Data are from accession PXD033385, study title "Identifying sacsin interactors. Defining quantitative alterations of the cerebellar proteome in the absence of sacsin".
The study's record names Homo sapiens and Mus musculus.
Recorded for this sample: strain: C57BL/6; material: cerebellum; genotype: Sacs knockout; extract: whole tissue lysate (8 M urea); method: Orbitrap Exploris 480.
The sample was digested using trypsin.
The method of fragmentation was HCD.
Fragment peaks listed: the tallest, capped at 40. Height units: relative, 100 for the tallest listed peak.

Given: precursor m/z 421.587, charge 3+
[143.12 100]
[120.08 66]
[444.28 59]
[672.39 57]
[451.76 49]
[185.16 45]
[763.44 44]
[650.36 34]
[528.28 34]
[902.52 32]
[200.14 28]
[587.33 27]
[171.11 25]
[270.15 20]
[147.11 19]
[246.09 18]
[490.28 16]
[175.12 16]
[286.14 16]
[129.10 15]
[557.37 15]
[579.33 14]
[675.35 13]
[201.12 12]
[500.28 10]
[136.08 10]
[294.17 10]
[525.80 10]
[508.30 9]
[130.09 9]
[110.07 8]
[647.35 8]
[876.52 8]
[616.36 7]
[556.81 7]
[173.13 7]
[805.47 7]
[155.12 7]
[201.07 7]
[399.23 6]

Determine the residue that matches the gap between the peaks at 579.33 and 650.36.
Observed difference: 71.03. Matching residue: alanine (A). Residue mass: 71.04.

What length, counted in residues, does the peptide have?
11 residues in total.

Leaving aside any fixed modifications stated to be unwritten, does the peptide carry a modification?
No, none.

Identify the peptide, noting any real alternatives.
VISSILAFREK
Assignment confidence: 99%

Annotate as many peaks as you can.
120.08  immonium F
185.16  a2
763.44  y6
650.36  y5
147.11  y1
129.10  y1-H2O
579.33  y4
525.80  y9^2
130.09  y1-NH3
876.52  y7

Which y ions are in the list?
y1, y4, y5, y6, y7 and y9.